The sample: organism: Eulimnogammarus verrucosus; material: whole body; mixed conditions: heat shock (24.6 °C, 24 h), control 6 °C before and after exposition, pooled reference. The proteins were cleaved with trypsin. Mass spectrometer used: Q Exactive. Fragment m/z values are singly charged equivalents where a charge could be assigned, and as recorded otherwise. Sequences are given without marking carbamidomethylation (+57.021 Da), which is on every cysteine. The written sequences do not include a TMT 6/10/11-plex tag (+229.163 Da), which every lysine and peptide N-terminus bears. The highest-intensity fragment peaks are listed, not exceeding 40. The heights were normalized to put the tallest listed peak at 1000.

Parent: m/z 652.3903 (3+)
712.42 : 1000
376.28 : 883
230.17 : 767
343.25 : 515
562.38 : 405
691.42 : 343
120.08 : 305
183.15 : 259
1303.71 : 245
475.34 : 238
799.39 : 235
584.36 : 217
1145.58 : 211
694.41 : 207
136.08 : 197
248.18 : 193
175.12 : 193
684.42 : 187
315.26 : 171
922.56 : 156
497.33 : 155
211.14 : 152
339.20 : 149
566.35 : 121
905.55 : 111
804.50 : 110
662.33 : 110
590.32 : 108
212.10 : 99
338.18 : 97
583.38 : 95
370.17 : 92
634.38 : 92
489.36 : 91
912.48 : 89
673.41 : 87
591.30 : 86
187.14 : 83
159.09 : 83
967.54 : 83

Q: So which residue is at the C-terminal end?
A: Lysine, symbol K.

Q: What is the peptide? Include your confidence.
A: LPGSQPLQTLESVK [very high, 99%]

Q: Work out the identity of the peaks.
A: 183.15 int(PL-CO); 211.14 int(PL); 230.17 intact tag; 315.26 a1; 339.20 int(QPL); 343.25 b1; 370.17 int(PGSQ); 376.28 y1; 475.34 y2; 497.33 b3; 562.38 y3; 566.35 b4-H2O; 584.36 b4; 673.41 y4-H2O; 684.42 a5; 691.42 y4; 694.41 b5-H2O; 712.42 b5; 804.50 y5; 905.55 y6; 922.56 b7

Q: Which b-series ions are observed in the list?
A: b1, b3, b4, b5 and b7.

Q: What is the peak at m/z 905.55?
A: Ion y6 is the peak at m/z 905.55: the last 6 residues (TLESVK), charge 1+.

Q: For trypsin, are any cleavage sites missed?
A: Missed cleavages: none.

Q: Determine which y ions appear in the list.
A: y1, y2, y3, y4, y5 and y6.